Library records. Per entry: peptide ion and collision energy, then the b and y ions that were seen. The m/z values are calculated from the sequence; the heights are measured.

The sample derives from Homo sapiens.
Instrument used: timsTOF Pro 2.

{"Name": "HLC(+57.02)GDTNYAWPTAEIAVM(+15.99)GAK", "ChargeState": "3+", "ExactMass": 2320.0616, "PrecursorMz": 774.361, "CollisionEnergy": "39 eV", "peak_list": [[251.150,9,"b2+"],[275.171,17,"y3+"],[399.664,22,"b7++"],[411.181,12,"b3+"],[422.207,16,"y4+"],[453.242,22,"y9++"],[468.202,24,"b4+"],[481.195,18,"b8++"],[503.766,21,"y10++"],[516.714,38,"b9++"],[521.275,22,"y5+"],[552.292,100,"y11++"],[583.229,28,"b5+"],[592.312,34,"y6+"],[609.753,22,"b10++"],[645.332,30,"y12++"],[658.280,13,"b11++"],[684.277,29,"b6+"],[705.396,33,"y7+"],[798.320,51,"b7+"],[808.844,19,"b14++"],[834.439,18,"y8+"],[905.476,27,"y9+"],[961.383,37,"b8+"],[1006.524,19,"y10+"],[1032.420,52,"b9+"],[1103.577,62,"y11+"],[1218.500,20,"b10+"],[1289.656,12,"y12+"]]}

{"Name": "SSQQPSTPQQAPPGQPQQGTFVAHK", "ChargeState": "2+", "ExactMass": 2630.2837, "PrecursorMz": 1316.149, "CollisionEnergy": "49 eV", "peak_list": [[355.209,100,"y3+"],[454.277,29,"y4+"],[716.321,45,"b7+"],[1069.491,39,"b10+"],[1140.528,39,"b11+"],[1562.807,31,"y15+"]]}

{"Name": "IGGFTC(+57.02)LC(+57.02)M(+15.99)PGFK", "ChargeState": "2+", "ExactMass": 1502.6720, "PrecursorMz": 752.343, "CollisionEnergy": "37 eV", "peak_list": [[294.181,31,"y2+"],[351.203,9,"y3+"],[375.203,25,"b4+"],[448.255,100,"y4+"],[476.250,46,"b5+"],[595.291,32,"y5+"],[636.281,47,"b6+"],[749.365,25,"b7+"],[755.321,73,"y6+"],[868.406,35,"y7+"],[909.396,21,"b8+"],[1028.436,19,"y8+"],[1056.431,22,"b9+"],[1129.484,27,"y9+"],[1210.505,15,"b11+"],[1276.552,19,"y10+"],[1357.574,11,"b12+"],[1390.595,22,"y12+"]]}

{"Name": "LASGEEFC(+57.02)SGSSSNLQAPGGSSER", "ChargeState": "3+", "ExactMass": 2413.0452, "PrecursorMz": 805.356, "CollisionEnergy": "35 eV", "peak_list": [[272.160,12,"b3+"],[345.164,19,"y7++"],[380.683,29,"y8++"],[444.712,17,"y9++"],[458.225,18,"b5+"],[478.226,21,"y4+"],[501.254,31,"y10++"],[535.247,17,"y5+"],[587.267,23,"b6+"],[592.269,28,"y6+"],[601.792,31,"y12++"],[689.321,100,"y7+"],[717.334,11,"y15++"],[734.336,20,"b7+"],[760.358,30,"y8+"],[760.850,25,"y16++"],[840.866,13,"y17++"],[888.417,19,"y9+"],[894.366,14,"b8+"],[981.398,14,"b9+"],[1001.501,15,"y10+"],[1038.420,12,"b10+"],[1115.544,10,"y11+"],[1125.452,10,"b11+"],[1212.484,3,"b12+"],[1299.516,9,"b13+"],[1413.559,10,"b14+"]]}

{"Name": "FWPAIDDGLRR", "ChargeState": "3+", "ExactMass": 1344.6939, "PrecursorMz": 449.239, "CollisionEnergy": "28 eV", "peak_list": [[251.166,78,"y4++"],[308.680,70,"y5++"],[334.155,44,"b2+"],[458.254,54,"y8++"],[506.780,88,"y9++"],[599.820,100,"y10++"],[616.353,37,"y5+"],[731.379,48,"y6+"],[844.464,49,"y7+"]]}

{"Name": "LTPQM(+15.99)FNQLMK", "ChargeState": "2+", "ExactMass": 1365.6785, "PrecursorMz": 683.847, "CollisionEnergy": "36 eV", "peak_list": [[278.153,100,"y2+"],[519.296,18,"y4+"],[633.339,61,"y5+"],[780.407,31,"y6+"],[848.397,31,"b7+"],[927.443,39,"y7+"],[1055.501,50,"y8+"],[1152.554,69,"y9+"]]}

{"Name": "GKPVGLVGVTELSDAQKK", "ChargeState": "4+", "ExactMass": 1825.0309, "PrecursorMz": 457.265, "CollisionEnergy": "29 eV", "peak_list": [[338.685,68,"y6++"],[382.245,81,"b4+"],[439.266,67,"b5+"],[474.303,67,"y4+"],[510.272,42,"y9++"],[552.350,37,"b6+"],[559.806,100,"y10++"],[588.317,77,"y11++"],[589.330,66,"y5+"],[676.362,92,"y6+"],[708.440,33,"b8+"],[772.438,64,"y15++"],[776.422,45,"b16++"],[789.446,17,"y7+"],[918.489,45,"y8+"],[1019.537,53,"y9+"],[1175.627,25,"y11+"]]}

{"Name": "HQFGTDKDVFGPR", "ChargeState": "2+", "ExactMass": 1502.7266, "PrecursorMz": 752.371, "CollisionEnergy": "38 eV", "peak_list": [[272.172,100,"y2+"],[575.330,58,"y5+"],[818.452,40,"y7+"],[933.479,46,"y8+"],[1034.526,74,"y9+"],[1238.616,40,"y11+"]]}

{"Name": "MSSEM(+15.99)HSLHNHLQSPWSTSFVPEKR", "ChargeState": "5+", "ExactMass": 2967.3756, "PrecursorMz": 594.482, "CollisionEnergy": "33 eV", "peak_list": [[303.214,17,"y2+"],[432.257,4,"y3+"],[460.186,27,"b8++"],[482.267,21,"y8++"],[529.309,100,"y4+"],[582.190,19,"b5+"],[618.822,18,"y10++"],[628.378,28,"y5+"],[654.266,28,"b11++"],[667.349,2,"y11++"],[710.865,21,"y12++"],[774.838,21,"b13++"],[775.446,14,"y6+"],[818.354,15,"b14++"],[831.436,20,"y14++"],[862.478,8,"y7+"],[959.920,21,"b16++"],[1056.424,11,"b9+"]]}

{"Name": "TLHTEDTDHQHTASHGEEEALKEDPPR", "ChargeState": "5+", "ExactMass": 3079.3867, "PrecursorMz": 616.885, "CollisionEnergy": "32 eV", "peak_list": [[349.161,48,"b6++"],[352.198,83,"b3+"],[369.224,100,"y3+"],[371.198,12,"y6++"],[453.246,17,"b4+"],[484.251,28,"y4+"],[582.288,29,"b5+"],[613.294,60,"y5+"],[656.823,76,"y11++"],[697.315,27,"b6+"],[741.389,42,"y6+"],[744.329,45,"b13++"],[753.863,41,"y13++"],[797.379,56,"y14++"],[798.363,43,"b7+"],[854.473,26,"y7+"],[949.407,26,"b17++"]]}

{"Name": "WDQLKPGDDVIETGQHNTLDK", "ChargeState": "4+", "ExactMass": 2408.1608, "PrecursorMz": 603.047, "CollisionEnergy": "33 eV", "peak_list": [[262.140,75,"y2+"],[302.114,33,"b2+"],[375.224,60,"y3+"],[413.216,6,"b7++"],[430.172,23,"b3+"],[456.730,51,"y8++"],[476.271,94,"y4+"],[571.775,75,"y10++"],[590.314,100,"y5+"],[628.318,79,"y11++"],[671.351,47,"b5+"],[727.373,61,"y6+"],[735.365,45,"y13++"],[768.404,52,"b6+"],[821.389,64,"y15++"],[855.432,63,"y7+"],[869.916,90,"y16++"],[912.453,52,"y8+"],[1013.501,31,"y9+"],[1142.544,37,"y10+"],[1154.548,54,"b10+"]]}

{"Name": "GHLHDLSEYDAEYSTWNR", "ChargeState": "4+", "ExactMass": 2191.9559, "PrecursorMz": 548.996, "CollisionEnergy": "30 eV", "peak_list": [[288.648,97,"y4++"],[308.172,20,"b3+"],[380.690,30,"b7++"],[445.212,59,"b8++"],[445.231,37,"b4+"],[475.241,60,"y3+"],[560.258,71,"b5+"],[576.289,100,"y4+"],[584.257,38,"b10++"],[619.775,46,"b11++"],[663.321,43,"y5+"],[673.342,56,"b6+"],[760.374,49,"b7+"],[809.344,27,"b14++"],[826.384,29,"y6+"],[889.416,45,"b8+"],[955.427,15,"y7+"],[1052.480,40,"b9+"],[1167.506,30,"b10+"]]}

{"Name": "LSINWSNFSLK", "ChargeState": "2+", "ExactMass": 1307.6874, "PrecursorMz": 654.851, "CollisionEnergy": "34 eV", "peak_list": [[614.330,42,"b5+"],[695.372,100,"y6+"],[815.405,70,"b7+"],[881.452,51,"y7+"],[995.495,60,"y8+"]]}